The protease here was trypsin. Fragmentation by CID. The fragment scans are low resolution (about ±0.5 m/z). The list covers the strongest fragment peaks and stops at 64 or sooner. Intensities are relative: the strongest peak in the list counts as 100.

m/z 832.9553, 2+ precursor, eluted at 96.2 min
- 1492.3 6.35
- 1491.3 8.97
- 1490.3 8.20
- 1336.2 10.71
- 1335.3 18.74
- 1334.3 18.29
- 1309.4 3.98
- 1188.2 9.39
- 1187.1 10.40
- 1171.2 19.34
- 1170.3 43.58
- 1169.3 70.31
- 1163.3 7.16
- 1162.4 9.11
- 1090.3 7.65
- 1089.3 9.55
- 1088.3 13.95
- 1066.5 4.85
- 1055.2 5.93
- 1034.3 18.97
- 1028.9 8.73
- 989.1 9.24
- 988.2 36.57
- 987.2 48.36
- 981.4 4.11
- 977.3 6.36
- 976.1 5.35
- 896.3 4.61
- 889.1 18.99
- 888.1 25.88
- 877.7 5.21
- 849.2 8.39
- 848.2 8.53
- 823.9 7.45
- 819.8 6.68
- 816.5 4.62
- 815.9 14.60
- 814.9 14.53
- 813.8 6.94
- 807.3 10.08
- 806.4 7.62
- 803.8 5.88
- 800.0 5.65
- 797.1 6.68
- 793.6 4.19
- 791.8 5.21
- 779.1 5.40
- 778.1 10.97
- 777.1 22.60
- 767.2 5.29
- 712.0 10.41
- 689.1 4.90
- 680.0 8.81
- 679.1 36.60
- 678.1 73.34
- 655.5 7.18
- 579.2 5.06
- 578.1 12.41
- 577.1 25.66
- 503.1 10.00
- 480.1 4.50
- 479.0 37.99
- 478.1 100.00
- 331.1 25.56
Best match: [Formyl]-TLLFGEQAVTVFGVR
Confidence in the match: probable, 90%
Modified residues: formylation on the N-terminus; Monoisotopic mass: 1663.8934 Da; Mass error: +1.6 ppm; Bond coverage: 11 of 14; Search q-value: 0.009; Measured neutral mass: 1663.896 Da; Stretches of unproven order: T1-L2, G5-E6, G13-V14
Interpreted peaks:
ion	m/z
y3	331.1
y4	478.1
y4 iso1	479.0
b4	503.1
y5	577.1
y5 iso1	578.1
y6	678.1
y6 iso1	679.1
b6	689.1
y13++	712.0
y7	777.1
y7 iso1	778.1
y8	848.2
b8	888.1
b8 iso1	889.1
y9	976.1
b9	987.2
b9 iso1	988.2
b10	1088.3
b10 iso1	1089.3
y11	1162.4
y11 iso1	1163.3
b11-H2O	1169.3
b11-H2O iso1	1170.3
b11	1187.1
b11 iso1	1188.2
y12	1309.4
b12	1334.3
b12 iso1	1335.3
b14	1490.3
b14 iso1	1491.3